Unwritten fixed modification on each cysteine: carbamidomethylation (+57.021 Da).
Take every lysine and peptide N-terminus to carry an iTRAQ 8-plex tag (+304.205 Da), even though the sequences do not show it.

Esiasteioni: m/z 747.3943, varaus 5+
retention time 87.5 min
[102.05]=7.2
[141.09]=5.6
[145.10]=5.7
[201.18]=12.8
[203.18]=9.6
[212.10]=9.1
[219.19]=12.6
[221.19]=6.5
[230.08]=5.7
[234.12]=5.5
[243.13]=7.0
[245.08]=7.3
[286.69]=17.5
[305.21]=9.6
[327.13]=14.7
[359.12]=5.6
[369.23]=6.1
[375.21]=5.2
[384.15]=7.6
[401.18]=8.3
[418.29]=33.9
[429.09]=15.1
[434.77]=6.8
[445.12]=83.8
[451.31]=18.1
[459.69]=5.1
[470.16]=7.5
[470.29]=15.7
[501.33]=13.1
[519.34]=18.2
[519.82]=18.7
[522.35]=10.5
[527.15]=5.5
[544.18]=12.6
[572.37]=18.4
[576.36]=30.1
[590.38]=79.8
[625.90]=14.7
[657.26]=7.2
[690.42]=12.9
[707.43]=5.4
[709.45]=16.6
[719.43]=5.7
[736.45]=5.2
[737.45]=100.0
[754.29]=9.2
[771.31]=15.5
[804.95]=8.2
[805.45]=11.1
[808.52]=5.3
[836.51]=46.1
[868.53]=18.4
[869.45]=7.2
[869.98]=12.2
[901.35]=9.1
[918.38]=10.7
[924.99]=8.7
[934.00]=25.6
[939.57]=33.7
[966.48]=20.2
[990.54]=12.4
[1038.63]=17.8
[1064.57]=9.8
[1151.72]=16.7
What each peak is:
- y1 +K, 451.31
- y5, 868.53
- y5(2+), 434.77
- y6 +A, 939.57
- y6(2+), 470.29
- y7 +V, 1038.63
- y7(2+), 519.82
- y8 +L, 1151.72
- y8(2+), 576.36
- y9(2+) +V, 625.90
- y10(2+) +E, 690.42
- y12(2+) +ND, 804.95
- y14(2+) +EE, 934.00
- y15(2+) +I, 990.54
- y23(3+), 966.48
- b1 +I, 418.29
- b2 +T, 519.34
- b3 +A, 590.38
- b4 +F, 737.45
- b5 +V, 836.51
- y14-18(2+), 924.99
- b2-18, 501.33
- b3-18, 572.37
- a4, 709.45
- a5, 808.52
- internal PN, 212.10
- internal ND, 230.08
- internal IE, 243.13
- internal DE, 245.08
- internal PND, 327.13
- internal END, 359.12
- internal LNF, 375.21
- internal PNDG, 384.15
- internal PNDGC, 544.18
- internal PNDGCL, 657.26
- immonium E, 102.05
- intact tag, 305.21
- y12(2+)+i, 805.45
Assignment: ITAFVPNDGCLNFIEENDEVLVAGFGRK
Estimated probability: 0.99
Molecular formula: C153[13C]14H262N42[15N]2O50S | Calculated mass: 3731.9443 Da | Share of listed intensity explained: 70% | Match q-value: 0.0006 | Neutral mass: 3731.935 Da | Residues whose order the peaks leave open: P6-F13, N17-D18, G24-R27

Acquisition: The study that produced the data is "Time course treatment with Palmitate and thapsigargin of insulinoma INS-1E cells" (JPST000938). The sample was taken from Rattus rattus. Recorded for this sample: material: INS-1E insulinoma cells; strain: INS-1E. Protease used: trypsin. Note that the data were acquired on LTQ Orbitrap Velos with HCD fragmentation.